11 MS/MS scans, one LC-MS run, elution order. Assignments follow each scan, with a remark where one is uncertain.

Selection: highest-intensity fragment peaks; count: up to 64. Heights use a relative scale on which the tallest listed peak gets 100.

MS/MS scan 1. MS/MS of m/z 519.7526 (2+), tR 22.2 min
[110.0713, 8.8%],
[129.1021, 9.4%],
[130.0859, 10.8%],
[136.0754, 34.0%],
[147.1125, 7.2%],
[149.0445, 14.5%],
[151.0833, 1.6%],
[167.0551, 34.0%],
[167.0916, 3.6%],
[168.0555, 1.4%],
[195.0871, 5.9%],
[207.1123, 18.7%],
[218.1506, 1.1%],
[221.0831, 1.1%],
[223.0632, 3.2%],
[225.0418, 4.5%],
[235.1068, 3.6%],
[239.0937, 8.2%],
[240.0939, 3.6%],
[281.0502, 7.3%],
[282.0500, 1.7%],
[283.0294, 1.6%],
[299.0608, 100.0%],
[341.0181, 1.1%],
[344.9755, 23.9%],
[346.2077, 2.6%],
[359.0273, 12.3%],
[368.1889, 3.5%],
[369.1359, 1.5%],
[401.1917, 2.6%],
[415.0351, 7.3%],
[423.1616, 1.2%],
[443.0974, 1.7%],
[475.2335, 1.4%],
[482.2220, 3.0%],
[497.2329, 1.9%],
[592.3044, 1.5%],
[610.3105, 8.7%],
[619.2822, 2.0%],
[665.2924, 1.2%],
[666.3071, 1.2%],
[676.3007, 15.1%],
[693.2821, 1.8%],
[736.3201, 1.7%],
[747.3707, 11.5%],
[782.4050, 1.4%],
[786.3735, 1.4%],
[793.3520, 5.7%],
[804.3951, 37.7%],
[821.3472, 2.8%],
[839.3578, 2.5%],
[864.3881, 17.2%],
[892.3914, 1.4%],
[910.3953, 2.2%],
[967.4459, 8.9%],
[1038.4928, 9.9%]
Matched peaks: 147.1125 y1, 218.1506 y2, 346.2077 y4, 497.2329 y5, 610.3105 y6, 747.3707 y7, 804.3951 y8, 967.4459 y9, 235.1068 b2, 821.3472 b8, 892.3914 b9, 129.1021 y1-H2O, 130.0859 y1-NH3, 592.3044 y6-H2O, 786.3735 y8-H2O, 475.2335 y9-H2O^2, 207.1123 a2, 1038.4928 precursor, 110.0713 Imm-H, 136.0754 Imm-Y
Putative peptide: AYGHLEAGAK with a sodium ion in place of a proton (+21.982 Da) (unlocalised) (fairly confident, 90%)

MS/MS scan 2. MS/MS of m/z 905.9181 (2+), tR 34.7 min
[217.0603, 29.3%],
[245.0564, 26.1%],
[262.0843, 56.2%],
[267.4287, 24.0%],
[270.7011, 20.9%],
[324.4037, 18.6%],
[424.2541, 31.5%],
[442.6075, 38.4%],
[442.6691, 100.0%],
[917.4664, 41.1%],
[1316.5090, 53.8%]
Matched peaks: 917.4664 y8, 262.0843 b2, 245.0564 b2-NH3
Putative peptide: M[+15.9949]NTSTDNISLQQANEK picked at isotope +1 (tentative, 60%); other (tentative, 40%)

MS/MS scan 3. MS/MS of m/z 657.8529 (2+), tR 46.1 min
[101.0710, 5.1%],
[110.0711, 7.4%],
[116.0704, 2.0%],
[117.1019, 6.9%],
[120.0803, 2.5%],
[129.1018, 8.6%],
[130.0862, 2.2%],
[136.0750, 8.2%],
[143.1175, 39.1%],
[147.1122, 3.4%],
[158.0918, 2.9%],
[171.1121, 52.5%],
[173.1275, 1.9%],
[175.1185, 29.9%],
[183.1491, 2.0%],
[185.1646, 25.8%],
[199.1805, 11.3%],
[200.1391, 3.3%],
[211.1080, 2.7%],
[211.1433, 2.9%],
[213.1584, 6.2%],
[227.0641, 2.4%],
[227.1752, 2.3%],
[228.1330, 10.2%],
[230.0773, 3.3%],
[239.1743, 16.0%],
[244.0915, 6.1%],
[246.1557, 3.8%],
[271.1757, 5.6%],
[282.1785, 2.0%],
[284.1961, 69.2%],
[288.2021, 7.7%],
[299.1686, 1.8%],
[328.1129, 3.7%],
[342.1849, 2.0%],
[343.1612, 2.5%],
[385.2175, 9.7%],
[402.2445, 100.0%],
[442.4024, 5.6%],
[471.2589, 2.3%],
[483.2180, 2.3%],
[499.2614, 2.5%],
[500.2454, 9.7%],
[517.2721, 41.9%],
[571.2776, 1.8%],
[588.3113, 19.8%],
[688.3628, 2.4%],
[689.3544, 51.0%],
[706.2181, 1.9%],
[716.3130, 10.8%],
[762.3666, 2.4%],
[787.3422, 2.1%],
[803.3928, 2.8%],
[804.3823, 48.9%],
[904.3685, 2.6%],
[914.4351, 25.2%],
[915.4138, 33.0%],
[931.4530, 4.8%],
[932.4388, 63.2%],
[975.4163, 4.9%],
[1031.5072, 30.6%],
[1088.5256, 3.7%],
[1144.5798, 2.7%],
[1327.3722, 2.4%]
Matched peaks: 175.1185 y1, 288.2021 y2, 402.2445 y3, 517.2721 y4, 588.3113 y5, 689.3544 y6, 804.3823 y7, 932.4388 y8, 1031.5072 y9, 171.1121 b2, 284.1961 b3, 158.0918 y1-NH3, 271.1757 y2-NH3, 385.2175 y3-NH3, 499.2614 y4-H2O, 500.2454 y4-NH3, 571.2776 y5-NH3, 914.4351 y8-H2O, 915.4138 y8-NH3, 143.1175 a2, 185.1646 internal LV-CO, 199.1805 internal LL-CO, 200.1391 internal VQ-CO, 213.1584 internal LV, 227.1752 internal LL, 228.1330 internal VQ, 230.0773 internal N[+0.9840]N, 244.0915 internal QD, 343.1612 internal VQD, 101.0710 Imm-Q
Putative peptide: GLLVQDTAN[+0.9840]NIR (confident, 98%)
Modifications: deamidation on N9; Molecular formula: C55H95N17O20; Cleavages seen: 10 of 11

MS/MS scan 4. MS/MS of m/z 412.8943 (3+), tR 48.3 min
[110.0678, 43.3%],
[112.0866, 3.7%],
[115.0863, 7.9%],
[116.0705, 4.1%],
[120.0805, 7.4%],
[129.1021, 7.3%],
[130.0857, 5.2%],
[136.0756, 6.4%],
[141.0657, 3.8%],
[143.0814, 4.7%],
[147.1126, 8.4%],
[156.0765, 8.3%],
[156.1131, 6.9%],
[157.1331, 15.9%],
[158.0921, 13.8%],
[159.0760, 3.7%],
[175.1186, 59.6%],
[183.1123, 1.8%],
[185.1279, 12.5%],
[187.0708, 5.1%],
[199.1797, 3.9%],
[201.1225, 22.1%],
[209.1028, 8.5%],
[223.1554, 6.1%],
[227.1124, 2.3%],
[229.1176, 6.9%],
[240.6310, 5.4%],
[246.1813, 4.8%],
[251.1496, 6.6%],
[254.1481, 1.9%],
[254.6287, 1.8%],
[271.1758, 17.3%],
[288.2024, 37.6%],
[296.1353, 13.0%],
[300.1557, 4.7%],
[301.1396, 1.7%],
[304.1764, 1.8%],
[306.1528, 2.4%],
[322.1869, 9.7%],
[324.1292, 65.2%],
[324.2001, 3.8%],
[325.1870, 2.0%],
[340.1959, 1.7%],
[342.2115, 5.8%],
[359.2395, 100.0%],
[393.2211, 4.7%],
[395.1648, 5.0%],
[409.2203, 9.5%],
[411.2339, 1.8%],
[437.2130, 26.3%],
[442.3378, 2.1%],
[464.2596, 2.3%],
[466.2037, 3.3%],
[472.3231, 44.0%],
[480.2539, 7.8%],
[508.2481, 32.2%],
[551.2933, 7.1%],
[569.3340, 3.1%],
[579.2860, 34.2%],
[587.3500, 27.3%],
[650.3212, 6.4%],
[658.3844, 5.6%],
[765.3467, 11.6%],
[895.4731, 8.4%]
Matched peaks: 175.1186 y1, 288.2024 y2, 359.2395 y3, 472.3231 y4, 587.3500 y5, 658.3844 y6, 187.0708 b2, 324.1292 b3, 437.2130 b4, 508.2481 b5, 254.6287 b5^2, 579.2860 b6, 650.3212 b7, 765.3467 b8, 158.0921 y1-NH3, 271.1758 y2-NH3, 342.2115 y3-NH3, 569.3340 y5-H2O, 159.0760 a2, 296.1353 a3, 409.2203 a4, 480.2539 a5, 551.2933 a6, 115.0863 internal AA-CO, 143.0814 internal AA, 157.1331 internal IA-CO, 185.1279 internal IA, 201.1225 internal DL-CO, 209.1028 internal AH, 223.1554 internal HI-CO, 229.1176 internal DL, 251.1496 internal HI, 300.1557 internal ADL, 322.1869 internal AHI, 393.2211 internal AHIA, 112.0866 Imm-R-NH3
Putative peptide: N[+0.9840]AHIAAADLALR (confident, 98%)
Modifications: deamidation on N1; Molecular formula: C53H89N17O17; Cleavages seen: 10 of 11

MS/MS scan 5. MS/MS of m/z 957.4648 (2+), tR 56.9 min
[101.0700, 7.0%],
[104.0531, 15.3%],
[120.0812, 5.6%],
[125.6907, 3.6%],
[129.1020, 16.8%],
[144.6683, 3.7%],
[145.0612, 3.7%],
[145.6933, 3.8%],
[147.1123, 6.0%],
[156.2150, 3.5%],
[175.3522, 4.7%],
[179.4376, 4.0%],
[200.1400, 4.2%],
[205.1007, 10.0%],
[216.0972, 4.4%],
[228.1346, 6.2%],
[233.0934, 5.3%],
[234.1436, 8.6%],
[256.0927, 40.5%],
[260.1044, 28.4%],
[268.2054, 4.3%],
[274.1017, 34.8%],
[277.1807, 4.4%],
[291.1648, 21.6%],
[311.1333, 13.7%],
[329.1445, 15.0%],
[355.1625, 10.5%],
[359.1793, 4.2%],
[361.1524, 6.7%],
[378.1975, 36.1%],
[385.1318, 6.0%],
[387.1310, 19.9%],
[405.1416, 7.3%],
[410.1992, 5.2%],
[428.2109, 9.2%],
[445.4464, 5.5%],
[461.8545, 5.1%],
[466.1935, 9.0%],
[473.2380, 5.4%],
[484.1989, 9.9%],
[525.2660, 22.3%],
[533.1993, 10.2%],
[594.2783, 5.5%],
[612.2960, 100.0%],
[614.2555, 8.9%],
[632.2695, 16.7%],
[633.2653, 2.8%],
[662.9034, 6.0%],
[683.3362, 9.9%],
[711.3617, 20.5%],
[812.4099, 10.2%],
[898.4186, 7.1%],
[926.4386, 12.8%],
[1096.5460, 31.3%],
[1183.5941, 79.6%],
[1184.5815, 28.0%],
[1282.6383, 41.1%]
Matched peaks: 147.1123 y1, 234.1436 y2, 291.1648 y3, 378.1975 y4, 525.2660 y5, 612.2960 y6, 711.3617 y7, 812.4099 y8, 1096.5460 y11, 1183.5941 y12, 1282.6383 y13, 632.2695 b6, 129.1020 y1-H2O, 594.2783 y6-H2O, 355.1625 b4-H2O, 614.2555 b6-H2O, 145.0612 internal SG, 200.1400 internal QV-CO, 205.1007 internal TM-CO, 216.0972 internal NT, 228.1346 internal QV, 233.0934 internal TM, 256.0927 internal N[+0.9840]GT-H2O, 260.1044 internal MQ, 274.1017 internal N[+0.9840]GT, 361.1524 internal TMQ, 405.1416 internal N[+0.9840]GTM, 101.0700 Imm-Q, 104.0531 Imm-M, 120.0812 Imm-F
Putative peptide: VN[+0.9840]GTMQVSGLNTVSFSGSK (fairly confident, 90%)
Modifications: deamidation on N2; Molecular formula: C80H132N22O30S; Cleavages seen: 11 of 18

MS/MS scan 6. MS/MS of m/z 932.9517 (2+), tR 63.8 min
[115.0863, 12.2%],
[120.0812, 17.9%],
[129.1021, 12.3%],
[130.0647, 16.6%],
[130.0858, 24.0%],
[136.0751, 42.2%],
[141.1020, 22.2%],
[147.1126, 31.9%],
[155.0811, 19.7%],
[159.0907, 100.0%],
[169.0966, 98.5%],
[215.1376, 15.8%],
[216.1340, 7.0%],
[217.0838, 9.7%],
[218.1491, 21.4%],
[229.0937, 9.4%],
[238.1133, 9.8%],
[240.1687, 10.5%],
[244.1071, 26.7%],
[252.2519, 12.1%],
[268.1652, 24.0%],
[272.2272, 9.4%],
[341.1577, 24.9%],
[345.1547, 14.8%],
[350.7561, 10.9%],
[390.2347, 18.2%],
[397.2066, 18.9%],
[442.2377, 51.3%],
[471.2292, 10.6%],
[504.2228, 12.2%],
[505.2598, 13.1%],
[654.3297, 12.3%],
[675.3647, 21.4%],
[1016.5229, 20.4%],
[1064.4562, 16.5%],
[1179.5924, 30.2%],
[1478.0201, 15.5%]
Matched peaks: 147.1126 y1, 218.1491 y2, 390.2347 y4, 505.2598 y5, 675.3647 y7, 1179.5924 y11, 244.1071 b2, 345.1547 b3, 129.1021 y1-H2O, 130.0858 y1-NH3, 155.0811 internal PG, 229.0937 internal NN, 341.1577 internal PGW, 504.2228 internal PGWY, 136.0751 Imm-Y, 159.0907 Imm-W
Putative peptide: WGTPGWYNNLAVDTAAK picked at isotope +1 (confident, 99%)
Modifications: none; Molecular formula: C86H122N22O25; Cleavages seen: 8 of 16

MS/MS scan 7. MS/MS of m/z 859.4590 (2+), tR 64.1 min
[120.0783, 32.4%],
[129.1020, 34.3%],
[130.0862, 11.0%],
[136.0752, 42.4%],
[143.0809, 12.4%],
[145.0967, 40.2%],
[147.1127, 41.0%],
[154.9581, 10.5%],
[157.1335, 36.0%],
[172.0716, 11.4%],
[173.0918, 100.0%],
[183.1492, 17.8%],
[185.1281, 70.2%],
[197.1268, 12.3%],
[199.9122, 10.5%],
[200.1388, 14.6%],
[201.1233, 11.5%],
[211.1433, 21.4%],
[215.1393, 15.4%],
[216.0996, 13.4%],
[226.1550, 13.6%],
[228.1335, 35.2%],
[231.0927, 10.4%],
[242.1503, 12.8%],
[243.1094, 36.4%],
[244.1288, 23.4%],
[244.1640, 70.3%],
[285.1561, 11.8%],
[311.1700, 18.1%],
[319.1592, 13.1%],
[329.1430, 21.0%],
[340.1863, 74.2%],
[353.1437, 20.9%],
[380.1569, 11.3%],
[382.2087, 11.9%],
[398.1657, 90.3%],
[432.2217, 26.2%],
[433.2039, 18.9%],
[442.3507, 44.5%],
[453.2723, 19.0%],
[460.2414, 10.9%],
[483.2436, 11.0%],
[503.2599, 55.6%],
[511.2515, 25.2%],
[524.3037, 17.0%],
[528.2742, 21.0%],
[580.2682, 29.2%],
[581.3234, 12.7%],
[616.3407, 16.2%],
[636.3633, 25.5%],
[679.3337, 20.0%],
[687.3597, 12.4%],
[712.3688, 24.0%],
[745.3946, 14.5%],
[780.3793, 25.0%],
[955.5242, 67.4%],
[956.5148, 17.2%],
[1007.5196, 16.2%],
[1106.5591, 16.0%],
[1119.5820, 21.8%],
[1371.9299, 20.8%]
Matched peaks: 147.1127 y1, 319.1592 y3, 433.2039 y4, 580.2682 y5, 679.3337 y6, 780.3793 y7, 1007.5196 y9, 185.1281 b2, 129.1020 y1-H2O, 130.0862 y1-NH3, 157.1335 a2, 120.0783 Imm-F
Putative peptide: LAVNDVVQVTVFNN[+0.9840]GK (fairly confident, 90%)
Modifications: deamidation on N14; Molecular formula: C76H124N20O25; Cleavages seen: 8 of 15
Likely interfering peptide: TAAGNIAYPLEIAGMPK (2+), giving 173.0918 b2, 244.1288 b3, 244.1640 y2, 503.2599 y5, 528.2742 b6, 955.5242 y9

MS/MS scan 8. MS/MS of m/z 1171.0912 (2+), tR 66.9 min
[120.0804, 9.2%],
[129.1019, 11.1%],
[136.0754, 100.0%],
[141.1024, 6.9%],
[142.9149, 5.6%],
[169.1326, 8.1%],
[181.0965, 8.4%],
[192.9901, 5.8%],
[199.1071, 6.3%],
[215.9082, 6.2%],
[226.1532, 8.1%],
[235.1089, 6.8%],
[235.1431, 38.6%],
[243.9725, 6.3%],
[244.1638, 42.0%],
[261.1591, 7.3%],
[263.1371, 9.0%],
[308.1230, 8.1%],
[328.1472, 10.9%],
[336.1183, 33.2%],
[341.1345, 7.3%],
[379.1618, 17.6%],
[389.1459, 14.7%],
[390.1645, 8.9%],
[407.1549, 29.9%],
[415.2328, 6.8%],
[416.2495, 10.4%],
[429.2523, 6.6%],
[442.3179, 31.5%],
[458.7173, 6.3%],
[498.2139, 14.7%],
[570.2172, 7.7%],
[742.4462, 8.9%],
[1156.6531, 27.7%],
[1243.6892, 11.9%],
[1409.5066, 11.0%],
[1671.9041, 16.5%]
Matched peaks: 244.1638 y2, 416.2495 y4, 742.4462 y7, 1156.6531 y11, 1243.6892 y12, 1671.9041 y16, 263.1371 b2, 129.1019 y1-H2O, 226.1532 y2-H2O, 235.1431 a2, 181.0965 internal PT-H2O, 199.1071 internal PT, 328.1472 internal PTE, 336.1183 internal N[+0.9840]GY, 407.1549 internal N[+0.9840]GYA, 415.2328 internal PVFA, 120.0804 Imm-F, 136.0754 Imm-Y
Putative peptide: YVN[+0.9840]GYAPTETSPVFALNVTAPK picked at isotope +1 (fairly confident, 85%); other (doubtful, 15%)
Modifications: deamidation on N3; Molecular formula: C108H162N24O34; Cleavages seen: 7 of 21

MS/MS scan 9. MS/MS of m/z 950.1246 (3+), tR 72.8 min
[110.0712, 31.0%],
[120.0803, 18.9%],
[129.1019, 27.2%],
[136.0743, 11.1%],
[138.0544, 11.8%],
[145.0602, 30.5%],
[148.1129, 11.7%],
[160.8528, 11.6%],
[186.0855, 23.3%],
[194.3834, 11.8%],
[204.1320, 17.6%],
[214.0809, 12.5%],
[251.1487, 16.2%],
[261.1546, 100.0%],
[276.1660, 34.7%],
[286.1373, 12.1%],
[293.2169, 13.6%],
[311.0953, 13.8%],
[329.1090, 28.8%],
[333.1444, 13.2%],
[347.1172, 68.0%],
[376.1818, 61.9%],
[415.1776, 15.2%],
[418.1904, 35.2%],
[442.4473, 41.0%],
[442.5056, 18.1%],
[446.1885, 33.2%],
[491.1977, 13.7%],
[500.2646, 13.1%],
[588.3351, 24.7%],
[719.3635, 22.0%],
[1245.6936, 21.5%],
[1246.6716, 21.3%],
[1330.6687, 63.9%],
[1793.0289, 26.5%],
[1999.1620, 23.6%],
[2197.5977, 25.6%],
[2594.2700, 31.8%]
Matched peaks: 204.1320 y2, 261.1546 y3, 376.1818 y4, 588.3351 y6, 719.3635 y7, 145.0602 b2, 347.1172 b4, 446.1885 b5, 129.1019 y1-H2O, 214.0809 b3-H2O, 329.1090 b4-H2O, 418.1904 a5, 251.1487 internal IH, 110.0712 Imm-H, 120.0803 Imm-F
Putative peptide: GSSDVISN[+0.9840]GSIIHVNQNQFMMLVDGGK (tentative, 50%); GSSDVISNGSIIHVNQN[+0.9840]QFMMLVDGGK (doubtful, 15%); GSSDVISNGSIIHVN[+0.9840]QNQFMMLVDGGK (doubtful, 15%); other (doubtful, 20%)

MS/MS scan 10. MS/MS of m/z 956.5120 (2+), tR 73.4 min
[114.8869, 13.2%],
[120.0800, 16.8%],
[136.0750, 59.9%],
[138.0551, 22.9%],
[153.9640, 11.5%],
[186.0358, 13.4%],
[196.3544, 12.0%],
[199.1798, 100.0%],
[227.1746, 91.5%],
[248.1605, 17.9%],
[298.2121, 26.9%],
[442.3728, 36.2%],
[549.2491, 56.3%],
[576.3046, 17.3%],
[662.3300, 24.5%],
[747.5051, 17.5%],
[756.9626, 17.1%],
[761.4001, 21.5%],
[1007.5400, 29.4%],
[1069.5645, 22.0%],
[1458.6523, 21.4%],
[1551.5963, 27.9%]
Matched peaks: 248.1605 y2, 549.2491 y5, 662.3300 y6, 761.4001 y7, 1007.5400 y9, 227.1746 b2, 298.2121 b3, 199.1798 a2, 120.0800 Imm-F, 136.0750 Imm-Y
Putative peptide: IIAYNSELFVVIGDETK picked at isotope +1 (fairly confident, 90%)
Modifications: none; Molecular formula: C88H139N19O28; Cleavages seen: 7 of 16

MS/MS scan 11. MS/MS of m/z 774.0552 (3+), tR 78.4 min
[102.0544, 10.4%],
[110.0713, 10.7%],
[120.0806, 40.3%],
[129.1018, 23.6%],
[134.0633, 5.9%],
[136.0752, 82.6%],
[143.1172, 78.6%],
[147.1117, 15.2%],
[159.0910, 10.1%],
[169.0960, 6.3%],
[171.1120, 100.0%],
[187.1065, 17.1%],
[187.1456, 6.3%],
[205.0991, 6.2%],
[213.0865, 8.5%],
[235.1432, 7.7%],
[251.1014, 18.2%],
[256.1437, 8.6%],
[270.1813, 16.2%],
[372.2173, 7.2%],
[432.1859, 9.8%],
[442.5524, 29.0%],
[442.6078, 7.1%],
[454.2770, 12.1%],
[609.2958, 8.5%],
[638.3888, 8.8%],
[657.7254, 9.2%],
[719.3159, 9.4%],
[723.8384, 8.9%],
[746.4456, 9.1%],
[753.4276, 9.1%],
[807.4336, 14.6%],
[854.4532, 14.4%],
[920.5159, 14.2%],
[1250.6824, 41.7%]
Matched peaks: 147.1117 y1, 454.2770 y4, 638.3888 y6, 753.4276 y7, 1250.6824 y11, 171.1120 b2, 270.1813 b3, 129.1018 y1-H2O, 143.1172 a2, 102.0544 Imm-E, 110.0713 Imm-H, 120.0806 Imm-F, 136.0752 Imm-Y, 159.0910 Imm-W
Putative peptide: AVVYN[+0.9840]GFGMEPWLTDALHAVK picked at isotope +1 (fairly confident, 90%)
Modifications: deamidation on N5; Molecular formula: C108H159N25O30S; Cleavages seen: 7 of 20

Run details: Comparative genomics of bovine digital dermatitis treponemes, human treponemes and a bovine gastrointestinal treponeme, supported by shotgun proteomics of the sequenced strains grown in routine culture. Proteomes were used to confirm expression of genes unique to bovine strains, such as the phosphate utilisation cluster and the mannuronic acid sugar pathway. The sample: material: cell pellet. Cleavage enzyme: trypsin. The peptides were measured on Q Exactive.